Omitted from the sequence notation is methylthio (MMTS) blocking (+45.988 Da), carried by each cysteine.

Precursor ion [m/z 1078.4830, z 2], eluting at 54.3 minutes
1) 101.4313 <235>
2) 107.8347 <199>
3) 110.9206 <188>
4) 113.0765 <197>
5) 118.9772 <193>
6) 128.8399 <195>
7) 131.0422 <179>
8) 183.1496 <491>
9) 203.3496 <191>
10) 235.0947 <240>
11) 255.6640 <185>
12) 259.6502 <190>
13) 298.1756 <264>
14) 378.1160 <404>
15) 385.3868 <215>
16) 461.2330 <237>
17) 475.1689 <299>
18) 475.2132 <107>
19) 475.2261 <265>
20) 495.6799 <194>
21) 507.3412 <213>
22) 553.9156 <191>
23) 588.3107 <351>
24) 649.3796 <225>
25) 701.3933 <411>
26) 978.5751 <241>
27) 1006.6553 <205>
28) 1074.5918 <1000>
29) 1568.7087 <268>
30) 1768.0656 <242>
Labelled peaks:
* 475.2261 = y4
* 588.3107 = y5
* 701.3933 = y6
* 1074.5918 = y9
* 1568.7087 = y13
* 378.1160 = b3
* 475.1689 = b4
* 235.0947 = a2
* 298.1756 = int(PIS)
Ranking: {"CIDPISCEEPYLLIGENR": "90%"}
Mods: only the fixed ones | Chemical formula: C91H146N22O30S4 | Mass error: +2.6 ppm | Intensity explained: 44% | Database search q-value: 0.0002 | Protein match: Fibulin-5 (Fbln5, Q9WVH9) | Organism: Mus musculus | Observed mass: 2154.951 Da | Order taken from the database: C1-D3, S6-E9, P10-L12, G15-R18

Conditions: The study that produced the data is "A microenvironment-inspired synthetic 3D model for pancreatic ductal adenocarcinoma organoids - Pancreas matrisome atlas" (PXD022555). Organism(s): Mus musculus. Sample details: strain: C57BL/6; material: pancreas; health: normal; extract: extracellular matrix proteins. Digestion was done with trypsin. MS/MS acquired on Q Exactive HF-X.